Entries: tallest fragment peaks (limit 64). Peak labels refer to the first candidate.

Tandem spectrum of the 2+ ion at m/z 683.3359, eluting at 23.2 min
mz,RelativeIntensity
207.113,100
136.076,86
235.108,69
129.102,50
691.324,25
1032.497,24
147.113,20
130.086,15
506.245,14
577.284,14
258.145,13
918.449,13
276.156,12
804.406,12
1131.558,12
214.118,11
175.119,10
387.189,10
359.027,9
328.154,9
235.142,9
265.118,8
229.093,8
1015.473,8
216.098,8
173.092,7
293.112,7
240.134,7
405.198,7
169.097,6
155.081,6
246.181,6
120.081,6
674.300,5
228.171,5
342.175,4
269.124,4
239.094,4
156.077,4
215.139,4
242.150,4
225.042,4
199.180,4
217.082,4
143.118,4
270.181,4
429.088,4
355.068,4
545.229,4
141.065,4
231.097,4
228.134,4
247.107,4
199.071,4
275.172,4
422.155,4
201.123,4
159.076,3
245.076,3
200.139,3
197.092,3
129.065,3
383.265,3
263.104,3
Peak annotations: 207.113 [a2], 136.076 [Y immonium], 235.108 [b2], 129.102 [y1-H2O], 691.324 [y6], 1032.497 [y9], 147.113 [y1], 130.086 [y1-NH3], 506.245 [y4], 577.284 [y5], 258.145 [y2-H2O], 918.449 [y8], 276.156 [y2], 804.406 [y7], 1131.558 [y10], 214.118 [int. VN], 387.189 [y3-H2O], 229.093 [int. NN], 1015.473 [y9-NH3], 173.092 [int. AT], 405.198 [y3], 155.081 [int. AT-H2O], 674.300 [y6-NH3], 342.175 [int. NNL], 545.229 [b5-NH3], 231.097 [int. TE], 228.134 [int. NL], 200.139 [int. NL-CO]
Interpretation: AYVNNLNATEEK - 99%
Explained intensity: 75%
Protein: Superoxide dismutase [Mn], mitochondrial (Sod2, P09671)
Protein positions: 57-68
Peptide ends: one end was not made by the enzyme

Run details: The material is from Mus musculus. The sample: material: kidney mitochondrial membranes; genotype: wild type; health: healthy; time: age 4-5 weeks. Digest: trypsin. Acquisition details: instrument Q Exactive HF, fragmentation HCD.